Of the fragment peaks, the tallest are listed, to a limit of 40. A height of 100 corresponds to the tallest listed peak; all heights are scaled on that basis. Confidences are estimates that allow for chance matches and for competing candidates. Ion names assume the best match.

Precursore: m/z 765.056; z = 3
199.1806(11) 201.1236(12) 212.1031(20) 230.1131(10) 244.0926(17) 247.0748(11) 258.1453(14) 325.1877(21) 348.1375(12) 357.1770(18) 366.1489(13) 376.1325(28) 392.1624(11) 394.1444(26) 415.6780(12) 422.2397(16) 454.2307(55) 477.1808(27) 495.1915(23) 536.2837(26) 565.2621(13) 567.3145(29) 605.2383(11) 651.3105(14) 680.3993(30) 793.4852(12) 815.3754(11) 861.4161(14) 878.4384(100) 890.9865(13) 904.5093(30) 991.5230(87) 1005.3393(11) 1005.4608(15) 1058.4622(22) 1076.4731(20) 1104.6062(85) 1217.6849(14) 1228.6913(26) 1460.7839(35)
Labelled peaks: 422.2397 y3 +FQK, 536.2837 y4 +N, 651.3105 y5 +D, 878.4384 y7 +LN, 991.5230 y8 +I, 1104.6062 y9 +L, 1217.6849 y10 +I, 1460.7839 y12 +NE, 247.0748 b2 +(+27.99)-MS, 394.1444 b3 +F, 495.1915 b4 +T, 1076.4731 b9, 258.1453 y2-NH3, 861.4161 y7-NH3, 890.9865 y15-H2O(2+), 376.1325 b3-H2O, 477.1808 b4-H2O, 605.2383 b5-H2O, 815.3754 b7-H2O, 1058.4622 b9-H2O, 366.1489 a3, 212.1031 internal-TQ-H2O, 230.1131 internal-TQ, 244.0926 internal-NE, 325.1877 internal-PIN, 357.1770 internal-INE, 454.2307 internal-PINE, 567.3145 internal-PINEI, 680.3993 internal-PINEIL
Potential peptides:
1. (+27.99)-MSFTQPINEILILNDNFQK | likely, 80%
2. MS(+27.99)FTQPINEILILNDNFQK | unlikely, 5%
3. other | unlikely, 15%
Source protein: Nucleoporin NUP82 (NUP82, P40368)
Precursor neutral mass: 2292.146 Da

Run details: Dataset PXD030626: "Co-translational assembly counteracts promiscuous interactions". Species: Saccharomyces cerevisiae. Sample conditions: material: affinity pull-down eluate. Digestion protease: trypsin. Instrument for these spectra: Orbitrap Fusion Lumos. Note that fragments of known charge are reported as if singly charged.